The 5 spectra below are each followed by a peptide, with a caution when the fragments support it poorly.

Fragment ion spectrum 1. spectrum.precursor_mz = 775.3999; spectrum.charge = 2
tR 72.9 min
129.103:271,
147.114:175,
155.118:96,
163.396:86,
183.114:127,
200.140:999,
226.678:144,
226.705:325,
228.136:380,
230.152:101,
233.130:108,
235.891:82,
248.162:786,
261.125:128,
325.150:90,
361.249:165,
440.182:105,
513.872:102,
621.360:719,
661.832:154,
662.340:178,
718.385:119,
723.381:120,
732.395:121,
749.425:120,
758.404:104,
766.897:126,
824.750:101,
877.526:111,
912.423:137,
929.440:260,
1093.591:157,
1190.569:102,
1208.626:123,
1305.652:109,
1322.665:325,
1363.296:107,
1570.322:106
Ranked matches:
1) NLNDSEKQPYITK - 99%
Explained intensity: 77%; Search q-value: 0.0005; Termini: one end was not made by the enzyme
Peak identities: 129.103: y1-H2O | 147.114: y1 | 200.140: a2 | 228.136: b2 | 230.152: y2-H2O | 233.130: internal-PY-CO | 248.162: y2 | 261.125: internal-PY | 325.150: b3-NH3 | 361.249: y3 | 440.182: b4-NH3 | 621.360: y5 | 661.832: y11(2+) | 718.385: y12(2+) | 732.395: y6-NH3 | 749.425: y6 | 766.897: parent-NH3(2+) | 877.526: y7 | 912.423: b8-NH3 | 929.440: b8 | 1093.591: y9 | 1208.626: y10 | 1305.652: y11-NH3 | 1322.665: y11

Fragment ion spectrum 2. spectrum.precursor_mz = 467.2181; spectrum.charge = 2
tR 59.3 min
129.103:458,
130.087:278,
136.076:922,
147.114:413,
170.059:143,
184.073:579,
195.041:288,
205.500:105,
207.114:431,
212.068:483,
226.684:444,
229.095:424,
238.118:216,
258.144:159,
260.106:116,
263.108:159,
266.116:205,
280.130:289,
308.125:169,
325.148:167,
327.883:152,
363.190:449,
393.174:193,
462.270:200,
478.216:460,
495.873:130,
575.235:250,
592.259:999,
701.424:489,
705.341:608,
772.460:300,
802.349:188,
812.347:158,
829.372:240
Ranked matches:
1) NNLNDSEK - 99%
Explained intensity: 47%; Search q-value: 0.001; Termini: one end was not made by the enzyme
Peak identities: 129.103: y1-H2O | 130.087: y1-NH3 | 147.114: y1 | 212.068: b2-NH3 | 229.095: b2 | 258.144: y2-H2O | 325.148: b3-NH3 | 363.190: y3 | 478.216: y4 | 575.235: y5-NH3 | 592.259: y5 | 705.341: y6 | 802.349: y7-NH3

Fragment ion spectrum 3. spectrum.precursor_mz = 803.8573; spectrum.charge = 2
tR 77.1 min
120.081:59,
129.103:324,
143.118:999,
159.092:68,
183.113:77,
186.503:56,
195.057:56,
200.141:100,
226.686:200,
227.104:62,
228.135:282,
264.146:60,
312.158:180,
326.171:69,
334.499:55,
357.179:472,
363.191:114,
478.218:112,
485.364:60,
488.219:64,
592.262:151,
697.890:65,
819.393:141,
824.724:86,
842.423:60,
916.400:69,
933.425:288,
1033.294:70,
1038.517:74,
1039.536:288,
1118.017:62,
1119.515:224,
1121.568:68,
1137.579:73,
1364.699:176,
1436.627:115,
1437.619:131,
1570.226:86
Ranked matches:
1) (cam)-LGEMWNNLNDSEK - 90%
Explained intensity: 64%; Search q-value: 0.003
Peak identities: 129.103: y1-H2O | 143.118: a1 | 159.092: imm. W | 200.141: a2 | 228.135: b2 | 357.179: b3 | 363.191: y3 | 478.218: y4 | 488.219: b4 | 592.262: y5 | 819.393: y7 | 916.400: y8-NH3 | 933.425: y8 | 1119.515: y9 | 1436.627: y12 | 1437.619: y12 M+1

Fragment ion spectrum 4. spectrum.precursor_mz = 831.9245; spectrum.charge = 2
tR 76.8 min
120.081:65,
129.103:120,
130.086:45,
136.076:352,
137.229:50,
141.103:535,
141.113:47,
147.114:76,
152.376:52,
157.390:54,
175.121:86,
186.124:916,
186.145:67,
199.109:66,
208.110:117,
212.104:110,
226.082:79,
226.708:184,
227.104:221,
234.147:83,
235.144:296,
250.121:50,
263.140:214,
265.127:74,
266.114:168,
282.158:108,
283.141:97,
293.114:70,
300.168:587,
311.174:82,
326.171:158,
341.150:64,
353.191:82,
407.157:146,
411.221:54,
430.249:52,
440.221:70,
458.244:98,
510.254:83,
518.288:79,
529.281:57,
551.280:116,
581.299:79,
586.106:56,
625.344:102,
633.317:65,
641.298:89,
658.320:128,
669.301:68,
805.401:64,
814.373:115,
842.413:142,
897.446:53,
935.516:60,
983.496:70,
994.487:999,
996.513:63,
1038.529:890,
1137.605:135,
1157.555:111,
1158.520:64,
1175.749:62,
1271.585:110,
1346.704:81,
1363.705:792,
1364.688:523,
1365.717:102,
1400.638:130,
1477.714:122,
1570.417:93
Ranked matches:
1) (cam)-KNPEVPVNFAEFSK - 70%
2) K(cam)NPEVPVNFAEFSK - 15%
These differ only in where the modification sits.
Peak identities under the best match: 120.081: imm. F | 129.103: y1-H2O | 130.086: y1-NH3 | 147.114: y1 | 186.124: b1 | 234.147: y2 | 282.158: b2-H2O | 283.141: b2-NH3 | 300.168: b2 | 311.174: internal-PVN | 326.171: internal-PEV | 341.150: internal-NPE | 411.221: b7(2+) | 458.244: internal-PVNF | 510.254: y4 | 529.281: internal-PVNFA | 581.299: y5 | 633.317: b11-NH3(2+) | 658.320: internal-PVNFAE | 842.413: y7 | 1038.529: y9 | 1137.605: y10 | 1363.705: y12 | 1477.714: y13

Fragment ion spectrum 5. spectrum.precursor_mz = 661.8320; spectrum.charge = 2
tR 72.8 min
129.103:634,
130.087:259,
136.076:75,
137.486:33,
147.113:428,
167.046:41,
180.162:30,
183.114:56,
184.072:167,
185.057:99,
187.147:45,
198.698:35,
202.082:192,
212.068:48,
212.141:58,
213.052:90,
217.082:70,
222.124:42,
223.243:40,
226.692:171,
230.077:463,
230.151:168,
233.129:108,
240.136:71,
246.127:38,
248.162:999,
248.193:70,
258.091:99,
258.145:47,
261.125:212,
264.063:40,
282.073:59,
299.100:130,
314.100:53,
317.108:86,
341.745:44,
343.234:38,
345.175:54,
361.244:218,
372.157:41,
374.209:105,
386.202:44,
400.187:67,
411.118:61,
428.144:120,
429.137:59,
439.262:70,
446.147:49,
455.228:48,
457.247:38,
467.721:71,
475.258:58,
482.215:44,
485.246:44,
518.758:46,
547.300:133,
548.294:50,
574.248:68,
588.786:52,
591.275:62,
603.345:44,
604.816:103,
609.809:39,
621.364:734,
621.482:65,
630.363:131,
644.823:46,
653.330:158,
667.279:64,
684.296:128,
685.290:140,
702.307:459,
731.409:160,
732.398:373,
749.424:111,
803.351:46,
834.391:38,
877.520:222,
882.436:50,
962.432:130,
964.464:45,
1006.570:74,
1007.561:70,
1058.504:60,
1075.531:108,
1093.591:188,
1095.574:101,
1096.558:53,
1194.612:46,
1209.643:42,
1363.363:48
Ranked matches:
1) NDSEKQPYITK - 99%
Explained intensity: 73%; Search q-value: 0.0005; Termini: one end was not made by the enzyme
Peak identities: 129.103: y1-H2O | 130.087: y1-NH3 | 136.076: imm. Y | 147.113: y1 | 202.082: a2 | 212.068: b2-H2O | 213.052: b2-NH3 | 217.082: internal-SE | 230.077: b2 | 230.151: y2-H2O | 233.129: internal-PY-CO | 240.136: internal-EK-H2O | 248.162: y2 | 258.145: internal-EK | 261.125: internal-PY | 299.100: b3-H2O | 317.108: b3 | 343.234: y3-H2O | 361.244: y3 | 374.209: internal-PYI | 400.187: b7(2+) | 428.144: b4-H2O | 439.262: y7(2+) | 446.147: b4 | 475.258: internal-PYIT | 547.300: y9(2+) | 574.248: b5 | 588.786: b10(2+) | 603.345: y5-H2O | 604.816: y10(2+) | 621.364: y5 | 653.330: parent-NH3(2+) | 684.296: b6-H2O | 685.290: b6-NH3 | 702.307: b6 | 731.409: y6-H2O | 732.398: y6-NH3 | 749.424: y6 | 877.520: y7 | 962.432: b8 | 1006.570: y8 | 1093.591: y9

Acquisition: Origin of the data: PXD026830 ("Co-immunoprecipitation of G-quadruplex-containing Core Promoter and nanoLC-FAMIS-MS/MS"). Species sampled: Homo sapiens. Sample conditions: strain: HEK293T; material: nuclear extract; extract: pull-down with biotinylated G4-containing core promoter DNA; treatment: vehicle (DMSO). The proteins had been digested by trypsin. Run on Orbitrap Exploris 480, fragmented with HCD.